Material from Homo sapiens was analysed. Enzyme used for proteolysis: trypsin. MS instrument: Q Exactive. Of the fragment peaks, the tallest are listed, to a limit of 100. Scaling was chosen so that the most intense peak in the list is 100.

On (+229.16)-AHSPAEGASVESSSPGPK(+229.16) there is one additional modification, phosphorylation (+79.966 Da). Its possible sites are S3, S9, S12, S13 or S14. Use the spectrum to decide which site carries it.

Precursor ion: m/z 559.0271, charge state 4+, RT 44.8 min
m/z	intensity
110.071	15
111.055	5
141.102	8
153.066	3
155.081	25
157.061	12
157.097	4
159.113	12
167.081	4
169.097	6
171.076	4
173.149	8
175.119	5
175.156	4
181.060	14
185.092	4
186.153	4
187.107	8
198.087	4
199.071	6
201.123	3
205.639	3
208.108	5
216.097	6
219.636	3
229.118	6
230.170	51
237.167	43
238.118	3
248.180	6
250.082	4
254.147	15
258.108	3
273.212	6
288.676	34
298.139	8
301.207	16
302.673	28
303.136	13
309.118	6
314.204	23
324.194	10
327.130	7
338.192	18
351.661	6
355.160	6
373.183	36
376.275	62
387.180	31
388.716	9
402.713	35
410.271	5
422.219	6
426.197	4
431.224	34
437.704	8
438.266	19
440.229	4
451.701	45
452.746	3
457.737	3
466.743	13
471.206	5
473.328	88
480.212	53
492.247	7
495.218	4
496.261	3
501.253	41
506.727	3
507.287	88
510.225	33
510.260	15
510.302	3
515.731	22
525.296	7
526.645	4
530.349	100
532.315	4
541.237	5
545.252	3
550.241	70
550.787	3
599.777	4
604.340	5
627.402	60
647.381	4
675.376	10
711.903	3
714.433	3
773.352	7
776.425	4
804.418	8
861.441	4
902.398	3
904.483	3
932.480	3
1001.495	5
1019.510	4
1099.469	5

Modification site S3, peptide (+229.16)-AHS(+79.97)PAEGASVESSSPGPK(+229.16). Ion(s) b5++ at 387.180, b6++ at 451.701 and b7++ at 480.212: match for S3, no match for S9. On the basis of b5++ at 387.180, b6++ at 451.701 and b7++ at 480.212, the site that fits is S3, not S12. The fragment evidence, b5++ at 387.180, b6++ at 451.701 and b7++ at 480.212, agrees with S3 but not with S13.

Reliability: 0.99
Identified fragments: 110.071 is imm. H, 141.102 is int(PA-CO), 155.081 is int(PG), 157.097 is int(SP-CO), 159.113 is int(SV-CO), 167.081 is int(SP-H2O), 169.097 is int(PA), 185.092 is int(SP), 187.107 is int(SV), 198.087 is int(GAS-H2O), 201.123 is int(VE-CO), 216.097 is int(GAS), 219.636 is b2++, 229.118 is int(VE), 230.170 is tag ion, 237.167 is y2++, 254.147 is b3-H3PO4++, 258.108 is int(AEG), 273.212 is a1, 298.139 is int(PAE), 301.207 is b1, 302.673 is b4-H3PO4++, 303.136 is b3++, 314.204 is y4++, 338.192 is b5-H3PO4++, 351.661 is b4++, 355.160 is int(PAEG), 376.275 is y1, 387.180 is b5++, 402.713 is b6-H3PO4++, 410.271 is a2, 426.197 is int(PAEGA), 431.224 is b7-H3PO4++, 438.266 is b2, 451.701 is b6++, 466.743 is b8-H3PO4++, 471.206 is b7-H2O++, 473.328 is y2, 480.212 is b7++, 506.727 is b8-H2O++, 507.287 is b3-H3PO4, 510.260 is b9-H3PO4++, 515.731 is b8++, 530.349 is y3, 550.241 is b9-H2O++, 599.777 is b10-H2O++, 604.340 is b4-H3PO4, 627.402 is y4, 675.376 is b5-H3PO4, 714.433 is y5, 773.352 is b5, 804.418 is b6-H3PO4, 861.441 is b7-H3PO4, 902.398 is b6, 932.480 is b8-H3PO4, 1019.510 is b9-H3PO4, 1099.469 is b9-H2O